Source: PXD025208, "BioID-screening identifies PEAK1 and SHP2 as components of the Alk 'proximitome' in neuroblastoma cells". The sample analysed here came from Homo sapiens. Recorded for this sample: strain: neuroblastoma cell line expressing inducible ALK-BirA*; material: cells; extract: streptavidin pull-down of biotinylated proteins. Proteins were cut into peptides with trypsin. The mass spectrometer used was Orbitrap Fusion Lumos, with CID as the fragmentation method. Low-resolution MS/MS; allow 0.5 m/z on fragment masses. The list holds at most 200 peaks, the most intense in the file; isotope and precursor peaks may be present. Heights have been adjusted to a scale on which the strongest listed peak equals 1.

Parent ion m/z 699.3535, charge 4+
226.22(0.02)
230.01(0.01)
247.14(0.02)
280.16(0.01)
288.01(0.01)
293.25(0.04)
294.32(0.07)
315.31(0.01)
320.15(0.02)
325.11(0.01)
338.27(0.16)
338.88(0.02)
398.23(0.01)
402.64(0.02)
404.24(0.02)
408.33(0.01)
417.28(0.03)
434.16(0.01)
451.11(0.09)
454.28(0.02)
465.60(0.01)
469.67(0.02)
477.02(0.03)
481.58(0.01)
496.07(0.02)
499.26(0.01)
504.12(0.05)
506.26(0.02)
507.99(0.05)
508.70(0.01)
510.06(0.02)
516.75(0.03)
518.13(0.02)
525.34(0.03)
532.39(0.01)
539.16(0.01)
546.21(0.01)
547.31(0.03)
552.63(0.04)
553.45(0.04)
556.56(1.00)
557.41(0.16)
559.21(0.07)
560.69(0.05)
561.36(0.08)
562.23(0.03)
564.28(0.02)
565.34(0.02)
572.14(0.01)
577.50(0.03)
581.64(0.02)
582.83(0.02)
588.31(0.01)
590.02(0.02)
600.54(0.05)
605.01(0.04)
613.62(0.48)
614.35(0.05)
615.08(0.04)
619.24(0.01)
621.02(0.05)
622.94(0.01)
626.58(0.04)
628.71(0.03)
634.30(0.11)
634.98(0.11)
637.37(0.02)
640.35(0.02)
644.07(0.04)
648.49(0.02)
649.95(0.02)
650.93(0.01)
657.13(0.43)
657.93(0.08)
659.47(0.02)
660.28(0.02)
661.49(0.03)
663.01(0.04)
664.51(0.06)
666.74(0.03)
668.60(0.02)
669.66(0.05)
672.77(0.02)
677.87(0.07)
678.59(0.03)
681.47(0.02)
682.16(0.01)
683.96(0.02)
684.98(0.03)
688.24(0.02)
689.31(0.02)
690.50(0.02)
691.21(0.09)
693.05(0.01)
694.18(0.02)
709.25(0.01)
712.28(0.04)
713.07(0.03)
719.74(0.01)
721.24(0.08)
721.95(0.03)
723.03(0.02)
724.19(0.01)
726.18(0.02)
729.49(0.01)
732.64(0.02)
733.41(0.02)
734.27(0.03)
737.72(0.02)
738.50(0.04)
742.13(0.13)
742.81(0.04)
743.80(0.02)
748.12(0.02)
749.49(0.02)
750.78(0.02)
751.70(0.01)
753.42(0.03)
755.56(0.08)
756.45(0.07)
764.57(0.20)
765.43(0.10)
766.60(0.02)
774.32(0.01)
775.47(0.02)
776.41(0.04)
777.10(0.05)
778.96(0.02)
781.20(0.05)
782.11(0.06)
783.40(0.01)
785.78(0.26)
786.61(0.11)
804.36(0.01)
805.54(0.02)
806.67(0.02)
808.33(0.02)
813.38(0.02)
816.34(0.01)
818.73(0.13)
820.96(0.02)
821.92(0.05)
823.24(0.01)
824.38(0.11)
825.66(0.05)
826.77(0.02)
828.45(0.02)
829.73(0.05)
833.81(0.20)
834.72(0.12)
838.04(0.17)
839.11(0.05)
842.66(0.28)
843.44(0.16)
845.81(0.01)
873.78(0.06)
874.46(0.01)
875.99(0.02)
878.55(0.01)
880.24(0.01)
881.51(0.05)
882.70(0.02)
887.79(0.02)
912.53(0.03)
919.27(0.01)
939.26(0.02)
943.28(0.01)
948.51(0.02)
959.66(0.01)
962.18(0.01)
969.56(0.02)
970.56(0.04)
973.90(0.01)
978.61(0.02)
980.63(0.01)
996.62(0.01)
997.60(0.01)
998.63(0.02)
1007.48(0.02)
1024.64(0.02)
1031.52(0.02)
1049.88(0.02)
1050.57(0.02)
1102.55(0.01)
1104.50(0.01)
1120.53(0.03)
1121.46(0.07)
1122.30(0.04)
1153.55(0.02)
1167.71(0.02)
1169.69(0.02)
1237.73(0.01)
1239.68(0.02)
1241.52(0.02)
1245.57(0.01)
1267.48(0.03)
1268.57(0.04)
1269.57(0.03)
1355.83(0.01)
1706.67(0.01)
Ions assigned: 556.56 = y7++; 613.62 = y8++; 657.13 = y9++; 842.66 = b17++; 785.78 = b16++; 764.57 = y11++; 833.81 = b17-H2O++ or b17-NH3++; 838.04 = y12++; 742.13 = b15++; 634.30 = b13++; 824.38 = y20+++; 721.24 = y10++; 677.87 = b14++; 1120.53 = b12+; 1267.48 = b13+; 1031.52 = b11-H2O+
Rank 1: GPAVEGGHVNMAFSQSNPPSELHK(tmtpro)
Confidence: 99%
PTMs: a TMTpro tag on K24
Mass error: +0.7 ppm
Intensity explained: 39%
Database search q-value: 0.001
Protein match: ALK tyrosine kinase receptor (ALK, Q9UM73)
Protein positions: 1468-1491
Protein's organism: Homo sapiens
Precursor neutral mass: 2793.385 Da